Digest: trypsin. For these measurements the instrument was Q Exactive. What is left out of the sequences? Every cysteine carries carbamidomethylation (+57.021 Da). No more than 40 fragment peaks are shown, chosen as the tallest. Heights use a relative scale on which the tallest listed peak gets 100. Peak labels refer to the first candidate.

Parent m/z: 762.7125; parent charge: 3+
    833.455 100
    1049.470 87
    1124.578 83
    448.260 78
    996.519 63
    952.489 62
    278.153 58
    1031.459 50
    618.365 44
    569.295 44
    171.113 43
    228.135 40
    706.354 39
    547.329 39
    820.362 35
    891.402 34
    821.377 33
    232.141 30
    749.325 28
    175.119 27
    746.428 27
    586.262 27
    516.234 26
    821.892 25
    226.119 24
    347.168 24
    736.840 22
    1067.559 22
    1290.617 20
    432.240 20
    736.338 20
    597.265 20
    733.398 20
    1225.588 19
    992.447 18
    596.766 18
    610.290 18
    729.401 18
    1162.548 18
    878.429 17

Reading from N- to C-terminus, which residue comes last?
The residue is lysine (K).

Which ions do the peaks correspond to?
y2: 278.153
y4: 448.260
y5: 547.329
y6: 618.365
y7: 746.428
y8: 833.455
y9: 996.519
y10: 1067.559
y11: 1124.578
b5: 586.262
b6: 749.325
b7: 820.362
b8: 891.402
b9: 992.447
b10: 1049.470
b11: 1162.548
b12^2: 610.290
b13: 1290.617
y7-NH3: 729.401
b10-H2O: 1031.459
b10-H2O^2: 516.234
int GI: 171.113
int GIG: 228.135

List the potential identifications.
VEGHYYAATGIGAYSQAVGIMK
Probability correct: 0.99

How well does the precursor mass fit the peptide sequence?
The error is +0.3 ppm relative to the theoretical m/z of 762.7123.